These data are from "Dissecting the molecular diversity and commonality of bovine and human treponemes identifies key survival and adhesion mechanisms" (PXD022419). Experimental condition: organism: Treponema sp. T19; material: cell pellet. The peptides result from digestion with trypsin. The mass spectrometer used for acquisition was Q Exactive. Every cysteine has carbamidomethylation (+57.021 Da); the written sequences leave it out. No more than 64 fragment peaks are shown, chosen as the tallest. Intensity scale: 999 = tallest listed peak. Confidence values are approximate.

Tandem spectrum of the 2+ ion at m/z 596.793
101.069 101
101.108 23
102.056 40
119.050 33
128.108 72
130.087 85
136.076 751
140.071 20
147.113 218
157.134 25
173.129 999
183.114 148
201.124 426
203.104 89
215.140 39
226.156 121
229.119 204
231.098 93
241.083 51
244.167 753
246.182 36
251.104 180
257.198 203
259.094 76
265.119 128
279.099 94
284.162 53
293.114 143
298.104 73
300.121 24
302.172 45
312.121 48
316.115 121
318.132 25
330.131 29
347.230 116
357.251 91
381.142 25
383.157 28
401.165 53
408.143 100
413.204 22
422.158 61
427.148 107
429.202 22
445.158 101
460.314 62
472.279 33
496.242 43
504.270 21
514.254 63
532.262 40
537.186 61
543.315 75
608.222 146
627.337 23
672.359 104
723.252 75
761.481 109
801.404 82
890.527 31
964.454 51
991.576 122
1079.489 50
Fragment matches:
y1 147.113
y2 244.167
y3 357.251
y4 472.279
y5 543.315
y6 672.359
y7 801.404
y9 1079.489
b2 229.119
y1-NH3 130.087
y2-H2O 226.156
a2 201.124
int(EAD-H2O) 298.104
int(EEA-H2O) 312.121
int(EAD) 316.115
int(EEA) 330.131
int(DYE) 408.143
int(YEE) 422.158
int(EADI) 429.202
int(EEAD) 445.158
int(DYEE) 537.186
K immonium 101.108
E immonium 102.056
Y immonium 136.076
Putative peptide: IDYEEADIPK
Est. probability: 0.99
Modifications: none | Molecular formula: C53H81N11O20 | Monoisotopic mass: 1191.5659 Da | Share of listed intensity explained: 49% | Cleavages seen: 9 of 9 | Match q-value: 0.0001 | Precursor neutral mass: 1191.571 Da | Order not fixed by the main ion series: none
Probable second peptide in the scan: TVTESTLITVK/2 at m/z 596.35, with y2 246.182, b3 302.172, y3 347.230, y4 460.314, y7 761.481, y8 890.527, y9 991.576